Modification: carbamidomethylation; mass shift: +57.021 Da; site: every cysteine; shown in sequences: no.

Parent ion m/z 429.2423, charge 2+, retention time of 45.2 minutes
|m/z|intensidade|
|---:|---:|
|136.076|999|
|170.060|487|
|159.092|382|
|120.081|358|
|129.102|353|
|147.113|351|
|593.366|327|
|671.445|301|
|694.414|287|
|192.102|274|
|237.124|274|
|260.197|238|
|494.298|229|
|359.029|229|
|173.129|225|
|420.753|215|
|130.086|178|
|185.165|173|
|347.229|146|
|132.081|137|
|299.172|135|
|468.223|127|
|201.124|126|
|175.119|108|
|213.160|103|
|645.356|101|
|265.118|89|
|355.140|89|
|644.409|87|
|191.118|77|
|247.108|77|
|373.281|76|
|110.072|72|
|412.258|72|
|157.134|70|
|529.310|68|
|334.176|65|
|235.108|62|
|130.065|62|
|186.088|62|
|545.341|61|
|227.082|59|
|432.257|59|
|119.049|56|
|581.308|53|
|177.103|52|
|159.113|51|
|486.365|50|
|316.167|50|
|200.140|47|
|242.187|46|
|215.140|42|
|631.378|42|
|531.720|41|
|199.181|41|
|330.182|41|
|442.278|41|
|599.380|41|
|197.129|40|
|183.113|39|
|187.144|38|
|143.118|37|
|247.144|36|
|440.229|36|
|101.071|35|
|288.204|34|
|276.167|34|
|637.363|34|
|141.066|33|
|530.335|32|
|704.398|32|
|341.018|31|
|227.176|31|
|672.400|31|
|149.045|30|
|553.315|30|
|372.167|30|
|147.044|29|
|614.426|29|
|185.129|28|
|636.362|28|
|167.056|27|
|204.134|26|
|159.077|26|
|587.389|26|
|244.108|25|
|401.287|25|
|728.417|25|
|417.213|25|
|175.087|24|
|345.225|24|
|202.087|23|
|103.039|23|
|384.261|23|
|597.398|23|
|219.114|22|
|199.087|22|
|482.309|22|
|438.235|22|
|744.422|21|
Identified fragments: 147.113: y1; 260.197: y2; 347.229: y3; 494.298: y4; 593.366: y5; 694.414: y6; 265.118: b2; 129.102: y1-18; 130.086: y1-17; 242.187: y2-18; 247.108: b2-18; 237.124: a2; 316.167: int(VFS-18); 334.176: int(VFS); 120.081: imm F; 136.076: imm Y
Rank 1: YTVFSLK
ID confidence: 99%
Modified residues: none
Chemical formula: C42H64N8O11
Theoretical neutral mass: 856.4695 Da
Error: +0.7 ppm
Bond coverage: 6 of 6
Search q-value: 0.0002
Protein match: Signal transducer and activator of transcription 2 (Stat2, Q9WVL2)
Residues: 176-182
Taxon: Mus musculus
Neutral mass: 856.470 Da
Another precursor seems to contribute: WGQIILK (2+), giving 244.108: b2; 372.167: b3; 373.281: y3; 486.365: y4; 614.426: y5; 671.445: y6

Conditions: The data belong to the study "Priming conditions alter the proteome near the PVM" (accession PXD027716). The sample is from Mus musculus. The sample: strain: T. gondii ME49 expressing GFP and luciferase; material: bone marrow-derived dendritic cells; treatment: Toxoplasma gondii infection; time: 2 h post-infection. Enzyme: trypsin. Spectra were acquired by HCD fragmentation; the instrument was Q Exactive HF.